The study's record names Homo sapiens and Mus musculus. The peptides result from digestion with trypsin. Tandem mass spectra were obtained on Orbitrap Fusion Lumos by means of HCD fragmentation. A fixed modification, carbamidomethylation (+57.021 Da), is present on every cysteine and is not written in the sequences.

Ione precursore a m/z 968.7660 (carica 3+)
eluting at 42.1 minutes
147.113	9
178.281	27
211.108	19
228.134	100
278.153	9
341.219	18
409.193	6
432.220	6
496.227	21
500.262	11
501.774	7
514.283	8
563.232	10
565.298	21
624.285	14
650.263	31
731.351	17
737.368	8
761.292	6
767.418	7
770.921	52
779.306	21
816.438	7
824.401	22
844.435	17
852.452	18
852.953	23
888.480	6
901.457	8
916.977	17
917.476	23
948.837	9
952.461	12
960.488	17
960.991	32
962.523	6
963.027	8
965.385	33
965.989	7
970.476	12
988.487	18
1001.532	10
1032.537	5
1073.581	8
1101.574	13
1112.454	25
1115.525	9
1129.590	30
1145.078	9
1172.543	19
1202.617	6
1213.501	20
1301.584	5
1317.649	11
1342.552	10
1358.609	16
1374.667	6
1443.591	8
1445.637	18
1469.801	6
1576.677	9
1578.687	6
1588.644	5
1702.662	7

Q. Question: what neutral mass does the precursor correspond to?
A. Mass (neutral) 2903.276 Da, computed as (m/z − 1.00728) × 3.

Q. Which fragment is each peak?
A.
147.113	y1
432.220	b4
563.232	y5
650.263	y6
731.351	b7
761.292	y7-H2O
779.306	y7
816.438	a8
844.435	b8
901.457	b9
960.488	a10
965.385	y8
988.487	b10
1073.581	a11
1101.574	b11
1112.454	y9
1202.617	b12
1213.501	y10
1317.649	b13
1342.552	y11
1358.609	y25++
1374.667	b14
1443.591	y12
1702.662	y15

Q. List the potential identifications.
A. TSSRPAMIGSLTDGSTETFWESGDEDK
Reliability: 99%